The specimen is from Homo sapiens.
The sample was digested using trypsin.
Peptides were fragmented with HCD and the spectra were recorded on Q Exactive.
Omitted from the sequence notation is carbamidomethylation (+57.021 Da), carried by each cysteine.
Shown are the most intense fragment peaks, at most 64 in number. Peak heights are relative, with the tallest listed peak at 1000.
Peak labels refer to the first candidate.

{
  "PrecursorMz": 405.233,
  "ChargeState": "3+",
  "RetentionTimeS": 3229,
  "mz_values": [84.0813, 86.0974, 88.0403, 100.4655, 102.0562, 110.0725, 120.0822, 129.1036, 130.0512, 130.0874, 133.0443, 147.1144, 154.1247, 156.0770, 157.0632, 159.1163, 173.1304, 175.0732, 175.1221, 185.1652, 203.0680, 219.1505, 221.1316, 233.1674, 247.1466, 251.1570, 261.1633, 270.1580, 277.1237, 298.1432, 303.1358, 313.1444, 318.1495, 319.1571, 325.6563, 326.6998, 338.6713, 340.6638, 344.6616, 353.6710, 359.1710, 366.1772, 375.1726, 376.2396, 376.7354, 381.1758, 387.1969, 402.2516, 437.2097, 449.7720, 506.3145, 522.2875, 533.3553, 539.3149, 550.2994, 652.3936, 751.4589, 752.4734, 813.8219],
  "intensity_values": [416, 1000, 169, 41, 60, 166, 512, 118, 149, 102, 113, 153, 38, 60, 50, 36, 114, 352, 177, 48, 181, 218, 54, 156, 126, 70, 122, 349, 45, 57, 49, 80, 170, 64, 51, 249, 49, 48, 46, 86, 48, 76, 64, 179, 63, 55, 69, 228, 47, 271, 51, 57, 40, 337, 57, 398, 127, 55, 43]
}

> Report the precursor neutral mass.
That works out to 1212.677 Da: (m/z − 1.00728) × 3.

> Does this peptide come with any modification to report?
No, none to report.

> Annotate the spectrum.
175.12 is y1; 402.25 is y3; 539.31 is y4; 270.16 is y4(2+); 652.39 is y5; 326.70 is y5(2+); 751.46 is y6; 376.24 is y6(2+); 449.77 is y7(2+); 506.31 is y8(2+); 203.07 is b2; 522.29 is y4-17; 298.14 is b3-18; 88.04 is a1; 175.07 is a2; 219.15 is internal FV-28; 233.17 is internal LF-28; 247.15 is internal FV; 261.16 is internal LF; 86.10 is imm L/I; 110.07 is imm H; 120.08 is imm F

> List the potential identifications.
DSLFVLHVQR
Chance of being right: 99%
Not ruled out: none

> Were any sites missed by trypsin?
Missed cleavages: none.

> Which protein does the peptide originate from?
Unconventional myosin-Ic (MYO1C, O00159), residues 974 to 983.